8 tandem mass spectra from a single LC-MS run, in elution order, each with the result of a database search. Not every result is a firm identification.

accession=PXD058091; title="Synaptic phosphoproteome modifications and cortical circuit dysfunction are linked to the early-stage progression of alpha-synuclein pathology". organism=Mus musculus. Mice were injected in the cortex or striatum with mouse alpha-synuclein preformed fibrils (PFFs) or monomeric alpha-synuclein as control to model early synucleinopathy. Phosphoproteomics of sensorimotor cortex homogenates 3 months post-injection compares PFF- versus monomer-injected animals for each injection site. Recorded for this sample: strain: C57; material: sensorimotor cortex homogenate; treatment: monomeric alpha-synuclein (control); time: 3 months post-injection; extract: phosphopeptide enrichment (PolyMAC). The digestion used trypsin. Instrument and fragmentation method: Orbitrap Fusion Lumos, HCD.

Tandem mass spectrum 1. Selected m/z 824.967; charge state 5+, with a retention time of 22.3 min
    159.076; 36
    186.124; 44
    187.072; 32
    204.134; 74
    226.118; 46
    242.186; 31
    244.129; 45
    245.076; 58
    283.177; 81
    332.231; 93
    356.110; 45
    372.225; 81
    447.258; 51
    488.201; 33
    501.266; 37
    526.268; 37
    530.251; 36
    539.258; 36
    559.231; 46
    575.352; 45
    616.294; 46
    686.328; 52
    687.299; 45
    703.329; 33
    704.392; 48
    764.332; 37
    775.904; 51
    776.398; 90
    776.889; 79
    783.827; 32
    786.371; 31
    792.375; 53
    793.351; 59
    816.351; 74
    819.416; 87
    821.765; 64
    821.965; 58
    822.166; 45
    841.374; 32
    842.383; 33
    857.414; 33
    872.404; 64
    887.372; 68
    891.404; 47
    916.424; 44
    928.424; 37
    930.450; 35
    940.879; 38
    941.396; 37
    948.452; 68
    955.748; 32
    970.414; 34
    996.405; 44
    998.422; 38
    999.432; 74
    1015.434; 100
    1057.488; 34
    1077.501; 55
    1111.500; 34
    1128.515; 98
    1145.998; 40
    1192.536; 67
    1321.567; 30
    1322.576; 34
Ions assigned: none
Candidate: unknown

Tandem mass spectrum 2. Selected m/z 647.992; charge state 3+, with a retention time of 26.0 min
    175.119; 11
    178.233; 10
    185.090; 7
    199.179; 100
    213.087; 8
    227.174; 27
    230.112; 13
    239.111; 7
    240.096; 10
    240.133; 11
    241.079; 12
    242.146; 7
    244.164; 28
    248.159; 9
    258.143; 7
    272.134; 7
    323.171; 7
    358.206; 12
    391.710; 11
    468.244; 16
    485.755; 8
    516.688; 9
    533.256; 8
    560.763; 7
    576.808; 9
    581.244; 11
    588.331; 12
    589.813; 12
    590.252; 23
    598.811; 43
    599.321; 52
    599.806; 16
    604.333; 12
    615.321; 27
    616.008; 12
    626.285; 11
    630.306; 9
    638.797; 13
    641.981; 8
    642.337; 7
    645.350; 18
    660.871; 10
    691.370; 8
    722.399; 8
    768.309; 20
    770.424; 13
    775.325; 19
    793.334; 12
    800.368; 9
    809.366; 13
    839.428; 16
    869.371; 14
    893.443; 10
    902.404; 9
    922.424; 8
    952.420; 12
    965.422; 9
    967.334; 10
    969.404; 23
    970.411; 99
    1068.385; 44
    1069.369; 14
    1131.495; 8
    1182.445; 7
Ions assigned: 588.331 is y6, 645.350 is y7 +G, 391.710 is y8 2+ +H, 839.428 is y9 +G, 902.404 is b8, 468.244 is y10-NH3 2+, 641.981 is precursor-NH3 3+
Candidate: KTHSS[Phospho]PALSLGHGPVTGSK with an M+1 precursor
Estimated confidence: 40%
Other possibilities: KTHS[Phospho]SPALSLGHGPVTGSK with an M+1 precursor 20%; KT[Phospho]HSSPALSLGHGPVTGSK with an M+1 precursor 15%; none of these 25%

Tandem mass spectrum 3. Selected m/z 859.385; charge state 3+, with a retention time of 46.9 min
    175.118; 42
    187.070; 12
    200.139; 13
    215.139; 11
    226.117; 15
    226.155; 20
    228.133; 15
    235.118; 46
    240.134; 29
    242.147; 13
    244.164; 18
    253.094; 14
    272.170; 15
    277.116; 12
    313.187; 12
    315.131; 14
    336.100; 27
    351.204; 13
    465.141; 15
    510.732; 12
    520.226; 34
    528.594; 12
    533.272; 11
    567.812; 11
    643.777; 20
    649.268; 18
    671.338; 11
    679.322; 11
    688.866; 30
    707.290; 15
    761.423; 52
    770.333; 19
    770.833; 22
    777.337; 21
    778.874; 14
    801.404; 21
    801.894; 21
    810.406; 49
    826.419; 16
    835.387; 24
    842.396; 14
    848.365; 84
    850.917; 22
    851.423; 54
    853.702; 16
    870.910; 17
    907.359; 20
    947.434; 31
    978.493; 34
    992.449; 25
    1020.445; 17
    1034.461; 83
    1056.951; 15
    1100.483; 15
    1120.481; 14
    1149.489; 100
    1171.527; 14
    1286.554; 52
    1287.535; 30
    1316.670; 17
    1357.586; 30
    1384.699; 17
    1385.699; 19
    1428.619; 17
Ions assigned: 175.118 is y1 +R, 520.226 is y4 +GQC[Carbamidomethyl], 649.268 is y5 +E, 777.337 is y6 +Q, 848.365 is y7 +A, 947.434 is y8 +V, 1034.461 is y9 +S, 1149.489 is y10 +D, 1286.554 is y11 +H, 643.777 is y11 2+, 1357.586 is y12 +A, 1428.619 is y13 +A, 835.387 is y15 2+ +IQ, 870.910 is y16 2+ +A, 992.449 is y18 2+ +NE, 336.100 is b2 +[Formyl]-C[Carbamidomethyl]F, 465.141 is b3 +E, 707.290 is b5 +KN, 907.359 is b7 +EA, 1020.445 is b8 +I, 510.732 is b8 2+, 770.333 is y14-NH3 2+, 853.702 is precursor-NH3 3+, 187.070 is internal-EG, 242.147 is internal-IQ, 253.094 is internal-HD, 277.116 is internal-FE, 313.187 is internal-AIQ, 315.131 is internal-NEA, 770.833 is y14-NH3 2+ isotope
Candidate: [Formyl]-C[Carbamidomethyl]FEKNEAIQAAHDSVAQEGQC[Carbamidomethyl]R
Estimated confidence: 85%
Other possibilities: none of these 15%

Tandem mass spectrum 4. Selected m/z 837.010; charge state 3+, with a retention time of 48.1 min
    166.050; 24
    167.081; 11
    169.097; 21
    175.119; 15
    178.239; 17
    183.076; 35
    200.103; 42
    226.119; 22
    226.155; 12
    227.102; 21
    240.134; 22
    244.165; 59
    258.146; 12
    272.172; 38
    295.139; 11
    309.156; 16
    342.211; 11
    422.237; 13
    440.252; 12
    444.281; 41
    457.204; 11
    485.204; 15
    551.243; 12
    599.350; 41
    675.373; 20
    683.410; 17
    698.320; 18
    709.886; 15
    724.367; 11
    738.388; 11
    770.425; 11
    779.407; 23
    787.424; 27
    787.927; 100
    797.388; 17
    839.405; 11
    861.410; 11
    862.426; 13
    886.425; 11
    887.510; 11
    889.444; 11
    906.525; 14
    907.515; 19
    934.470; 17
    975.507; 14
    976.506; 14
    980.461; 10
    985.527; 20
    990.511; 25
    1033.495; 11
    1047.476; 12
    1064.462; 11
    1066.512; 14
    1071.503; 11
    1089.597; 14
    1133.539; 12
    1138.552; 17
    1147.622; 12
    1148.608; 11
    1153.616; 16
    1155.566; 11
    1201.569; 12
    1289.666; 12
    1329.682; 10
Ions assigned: 444.281 is y4, 887.510 is y8, 1147.622 is y10 +PY, 258.146 is b3 +GSL, 1289.666 is y11-H2O, 240.134 is b3-H2O
Candidate: GSLDSDNDDS[Phospho]DC[Carbamidomethyl]PYSEKVPSIK with an M+1 precursor
Estimated confidence: 30%
Other possibilities: GSLDS[Phospho]DNDDSDC[Carbamidomethyl]PYSEKVPSIK with an M+1 precursor 20%; none of these 50%

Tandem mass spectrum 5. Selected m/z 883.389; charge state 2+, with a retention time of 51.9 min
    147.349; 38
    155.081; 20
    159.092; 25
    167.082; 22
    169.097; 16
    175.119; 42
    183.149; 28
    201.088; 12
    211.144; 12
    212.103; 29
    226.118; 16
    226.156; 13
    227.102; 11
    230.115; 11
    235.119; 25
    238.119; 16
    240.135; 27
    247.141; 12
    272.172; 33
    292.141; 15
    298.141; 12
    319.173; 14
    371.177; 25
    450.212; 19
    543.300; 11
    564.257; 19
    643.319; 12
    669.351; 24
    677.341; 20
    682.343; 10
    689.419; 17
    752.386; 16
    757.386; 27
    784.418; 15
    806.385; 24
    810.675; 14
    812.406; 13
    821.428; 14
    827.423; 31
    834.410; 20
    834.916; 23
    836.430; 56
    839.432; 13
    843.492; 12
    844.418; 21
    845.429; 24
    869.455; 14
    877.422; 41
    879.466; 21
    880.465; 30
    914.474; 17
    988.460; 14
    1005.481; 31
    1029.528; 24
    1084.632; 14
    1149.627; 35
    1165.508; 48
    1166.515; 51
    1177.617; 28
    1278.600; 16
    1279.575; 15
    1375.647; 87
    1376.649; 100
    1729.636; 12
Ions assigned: 175.119 is y1 +R, 319.173 is y3 +GS, 450.212 is y4 +M, 564.257 is y5 +N, 677.341 is y6 +L, 806.385 is y7 +E, 877.422 is y8 +A, 1005.481 is y9 +Q, 1165.508 is y10 +C[Carbamidomethyl], 1278.600 is y11 +L, 1375.647 is y12 +P, 230.115 is b3 +ASA, 988.460 is y9-NH3, 212.103 is b3-H2O, 371.177 is internal-C[Carbamidomethyl]PL, 1166.515 is y10 isotope, 1376.649 is y12 isotope
Candidate: ASAC[Carbamidomethyl]PLC[Carbamidomethyl]QAELNMGSR with an M+1 precursor
Estimated confidence: 85%
Other possibilities: none of these 15%

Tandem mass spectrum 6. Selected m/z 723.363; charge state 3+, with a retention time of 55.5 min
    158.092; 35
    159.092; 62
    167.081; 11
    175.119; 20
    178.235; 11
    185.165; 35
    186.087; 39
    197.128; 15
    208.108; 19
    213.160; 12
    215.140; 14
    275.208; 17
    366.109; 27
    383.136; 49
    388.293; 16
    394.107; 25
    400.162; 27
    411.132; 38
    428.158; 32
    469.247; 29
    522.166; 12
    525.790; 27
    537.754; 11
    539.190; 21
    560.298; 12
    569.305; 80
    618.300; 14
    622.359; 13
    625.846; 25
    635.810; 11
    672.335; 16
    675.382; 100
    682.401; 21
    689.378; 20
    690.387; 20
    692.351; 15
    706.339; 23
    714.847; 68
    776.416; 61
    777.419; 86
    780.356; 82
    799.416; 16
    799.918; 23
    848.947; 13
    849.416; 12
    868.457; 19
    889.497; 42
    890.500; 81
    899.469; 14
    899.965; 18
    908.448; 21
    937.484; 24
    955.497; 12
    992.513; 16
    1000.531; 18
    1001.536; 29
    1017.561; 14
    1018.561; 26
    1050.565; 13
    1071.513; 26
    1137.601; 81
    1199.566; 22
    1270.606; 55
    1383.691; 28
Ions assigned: 175.119 is y1 +R, 955.497 is y10, 158.092 is y1-NH3, 937.484 is y10-H2O, 469.247 is y10-H2O 2+
Candidate: GGPGSRGFPGADGVAGPKGPSGER with an M+1 precursor
Estimated confidence: 60%
Other possibilities: none of these 40%

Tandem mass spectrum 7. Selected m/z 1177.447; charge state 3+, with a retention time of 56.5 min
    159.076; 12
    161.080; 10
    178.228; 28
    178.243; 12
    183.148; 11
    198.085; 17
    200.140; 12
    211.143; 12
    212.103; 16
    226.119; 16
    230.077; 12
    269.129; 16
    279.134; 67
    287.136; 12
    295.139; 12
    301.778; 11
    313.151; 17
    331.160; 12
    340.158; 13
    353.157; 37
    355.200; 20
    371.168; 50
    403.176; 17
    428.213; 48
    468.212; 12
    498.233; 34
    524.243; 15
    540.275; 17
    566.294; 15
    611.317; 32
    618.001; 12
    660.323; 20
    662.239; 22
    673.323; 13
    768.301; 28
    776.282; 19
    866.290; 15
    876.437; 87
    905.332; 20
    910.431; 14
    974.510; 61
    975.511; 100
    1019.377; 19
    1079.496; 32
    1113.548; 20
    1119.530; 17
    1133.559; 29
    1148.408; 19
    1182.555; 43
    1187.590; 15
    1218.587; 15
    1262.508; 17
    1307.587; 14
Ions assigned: 371.168 is y3 +HTN, 662.239 is y5 +C[Carbamidomethyl]M, 776.282 is y6 +N, 905.332 is y7 +E, 1019.377 is y8 +N, 1148.408 is y9 +E, 287.136 is b4, 353.157 is y3-H2O, 198.085 is b3-H2O, 269.129 is b4-H2O, 340.158 is b5-H2O, 498.233 is b7-H2O, 611.317 is b8-H2O, 331.160 is internal-SAAT
Candidate: GASAATGIPLES[Phospho]DEDSNDNDNDLENENC[Carbamidomethyl]MHTN with an M+1 precursor
Estimated confidence: 10%
Other possibilities: GASAAT[Phospho]GIPLESDEDSNDNDNDLENENC[Carbamidomethyl]MHTN with an M+1 precursor 10%; GASAATGIPLESDEDS[Phospho]NDNDNDLENENC[Carbamidomethyl]MHTN with an M+1 precursor 10%; GAS[Phospho]AATGIPLESDEDSNDNDNDLENENC[Carbamidomethyl]MHTN with an M+1 precursor 10%; none of these 60%

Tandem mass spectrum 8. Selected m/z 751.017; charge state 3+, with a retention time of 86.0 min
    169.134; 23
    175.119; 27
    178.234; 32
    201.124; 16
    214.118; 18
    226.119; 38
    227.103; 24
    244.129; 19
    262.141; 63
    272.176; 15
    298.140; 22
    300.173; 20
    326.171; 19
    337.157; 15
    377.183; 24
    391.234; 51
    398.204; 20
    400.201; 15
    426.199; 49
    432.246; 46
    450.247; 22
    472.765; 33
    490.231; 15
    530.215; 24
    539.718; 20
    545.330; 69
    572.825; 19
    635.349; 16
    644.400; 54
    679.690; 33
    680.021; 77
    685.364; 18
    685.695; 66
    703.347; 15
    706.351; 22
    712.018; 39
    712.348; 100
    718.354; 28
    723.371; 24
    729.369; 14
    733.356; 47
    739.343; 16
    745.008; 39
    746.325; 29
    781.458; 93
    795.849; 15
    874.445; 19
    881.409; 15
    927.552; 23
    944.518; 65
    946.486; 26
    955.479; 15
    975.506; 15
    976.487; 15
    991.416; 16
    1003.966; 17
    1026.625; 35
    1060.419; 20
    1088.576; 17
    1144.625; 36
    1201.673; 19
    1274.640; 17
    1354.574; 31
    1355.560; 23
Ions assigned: 262.141 is y2 +DK, 432.246 is y4 +GL, 545.330 is y5 +L, 644.400 is y6 +V, 781.458 is y7 +H, 391.234 is y7 2+, 944.518 is y8 +Y, 472.765 is y8 2+, 572.825 is y10 2+ +SL, 244.129 is y2-H2O, 745.008 is precursor-NH3 3+, 400.201 is internal-YHV
Candidate: QRSLS[Phospho]TS[Phospho]GESLYHVLGLDK with an M+1 precursor
Estimated confidence: 20%
Other possibilities: QRS[Phospho]LS[Phospho]TSGESLYHVLGLDK with an M+1 precursor 15%; QRSLS[Phospho]T[Phospho]SGESLYHVLGLDK with an M+1 precursor 15%; QRS[Phospho]LSTS[Phospho]GESLYHVLGLDK with an M+1 precursor 10%; none of these 40%